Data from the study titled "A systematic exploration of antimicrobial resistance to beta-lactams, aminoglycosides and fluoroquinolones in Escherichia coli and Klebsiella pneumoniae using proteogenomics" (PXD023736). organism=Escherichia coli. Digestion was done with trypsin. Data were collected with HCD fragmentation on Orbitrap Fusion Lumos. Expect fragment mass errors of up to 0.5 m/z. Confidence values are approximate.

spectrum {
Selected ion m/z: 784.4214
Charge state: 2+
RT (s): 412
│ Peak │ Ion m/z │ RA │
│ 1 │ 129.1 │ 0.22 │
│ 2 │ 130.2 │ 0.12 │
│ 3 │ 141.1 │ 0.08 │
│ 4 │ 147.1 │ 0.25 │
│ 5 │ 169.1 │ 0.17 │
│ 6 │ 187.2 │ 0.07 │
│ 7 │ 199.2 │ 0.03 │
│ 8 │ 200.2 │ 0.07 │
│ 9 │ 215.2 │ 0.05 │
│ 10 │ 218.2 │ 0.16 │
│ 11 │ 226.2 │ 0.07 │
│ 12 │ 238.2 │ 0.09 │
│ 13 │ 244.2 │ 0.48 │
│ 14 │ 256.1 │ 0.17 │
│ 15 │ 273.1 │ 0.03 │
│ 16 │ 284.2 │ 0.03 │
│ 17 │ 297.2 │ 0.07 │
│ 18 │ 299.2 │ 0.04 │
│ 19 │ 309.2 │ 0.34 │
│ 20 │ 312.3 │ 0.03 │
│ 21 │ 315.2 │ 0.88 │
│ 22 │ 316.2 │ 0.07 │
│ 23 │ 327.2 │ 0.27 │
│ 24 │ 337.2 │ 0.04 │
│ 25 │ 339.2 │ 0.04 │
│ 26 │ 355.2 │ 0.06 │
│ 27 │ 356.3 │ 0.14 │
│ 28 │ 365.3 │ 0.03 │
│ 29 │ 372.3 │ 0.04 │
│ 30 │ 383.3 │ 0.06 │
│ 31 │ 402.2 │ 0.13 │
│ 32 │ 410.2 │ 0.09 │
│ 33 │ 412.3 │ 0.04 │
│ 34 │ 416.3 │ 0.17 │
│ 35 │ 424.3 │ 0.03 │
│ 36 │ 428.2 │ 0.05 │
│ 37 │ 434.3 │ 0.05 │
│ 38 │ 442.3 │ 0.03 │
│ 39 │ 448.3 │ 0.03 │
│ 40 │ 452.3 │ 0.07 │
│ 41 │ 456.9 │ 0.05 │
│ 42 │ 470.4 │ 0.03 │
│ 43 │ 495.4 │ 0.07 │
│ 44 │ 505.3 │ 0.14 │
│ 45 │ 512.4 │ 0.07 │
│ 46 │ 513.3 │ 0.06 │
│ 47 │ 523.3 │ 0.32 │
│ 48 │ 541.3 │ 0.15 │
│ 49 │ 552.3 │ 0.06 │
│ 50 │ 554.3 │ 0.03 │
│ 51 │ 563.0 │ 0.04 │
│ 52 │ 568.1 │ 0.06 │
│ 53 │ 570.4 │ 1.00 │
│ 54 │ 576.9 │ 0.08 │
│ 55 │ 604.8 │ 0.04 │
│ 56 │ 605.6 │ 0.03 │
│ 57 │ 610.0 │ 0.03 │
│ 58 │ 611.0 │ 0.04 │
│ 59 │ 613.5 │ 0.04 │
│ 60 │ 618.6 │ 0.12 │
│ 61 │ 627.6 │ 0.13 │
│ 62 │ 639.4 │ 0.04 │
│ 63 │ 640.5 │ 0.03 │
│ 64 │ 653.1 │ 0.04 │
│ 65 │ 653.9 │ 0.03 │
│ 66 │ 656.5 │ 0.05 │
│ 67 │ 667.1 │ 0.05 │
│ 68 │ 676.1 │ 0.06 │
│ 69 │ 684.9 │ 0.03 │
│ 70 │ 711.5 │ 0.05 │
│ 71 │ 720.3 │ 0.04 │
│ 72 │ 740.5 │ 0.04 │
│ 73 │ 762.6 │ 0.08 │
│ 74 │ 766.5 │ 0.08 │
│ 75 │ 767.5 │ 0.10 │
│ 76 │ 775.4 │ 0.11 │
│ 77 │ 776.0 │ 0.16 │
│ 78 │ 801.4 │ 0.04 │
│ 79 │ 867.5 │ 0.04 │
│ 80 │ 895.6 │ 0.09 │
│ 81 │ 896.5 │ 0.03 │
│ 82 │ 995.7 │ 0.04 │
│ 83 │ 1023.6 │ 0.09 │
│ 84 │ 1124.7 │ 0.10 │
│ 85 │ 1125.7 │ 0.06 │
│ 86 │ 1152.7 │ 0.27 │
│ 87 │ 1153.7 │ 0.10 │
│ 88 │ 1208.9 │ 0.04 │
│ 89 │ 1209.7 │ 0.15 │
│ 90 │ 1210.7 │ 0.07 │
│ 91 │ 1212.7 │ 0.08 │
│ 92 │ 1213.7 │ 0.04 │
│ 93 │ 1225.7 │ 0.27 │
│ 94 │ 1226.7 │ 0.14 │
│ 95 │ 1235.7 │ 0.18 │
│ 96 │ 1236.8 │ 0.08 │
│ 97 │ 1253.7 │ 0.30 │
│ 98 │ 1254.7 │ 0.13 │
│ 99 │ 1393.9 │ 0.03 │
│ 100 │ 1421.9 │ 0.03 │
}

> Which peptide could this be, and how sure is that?
* AKRPWQGAQETPAK (confident)

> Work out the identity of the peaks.
147.1 = y1 | 218.2 = y2 | 315.2 = y3 | 416.3 = y4 | 801.4 = y8 | 1212.7 = y11 | 684.9 = y12++ | 356.3 = b3 | 639.4 = b5 | 767.5 = b6 | 895.6 = b8 | 1023.6 = b9 | 1152.7 = b10 | 576.9 = b10++ | 1253.7 = b11 | 627.6 = b11++ | 1421.9 = b13 | 129.1 = y1-H2O | 297.2 = y3-H2O | 656.5 = y6-NH3 | 339.2 = b3-NH3 | 1235.7 = b11-H2O | 867.5 = a8 | 775.4 = precursor-H2O++ | 896.5 = b8 M+1 | 1153.7 = b10 M+1 | 1213.7 = y11 M+1 | 1236.8 = b11-H2O M+1 | 1254.7 = b11 M+1

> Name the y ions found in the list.
y1, y2, y3, y4, y8, y11 and y12.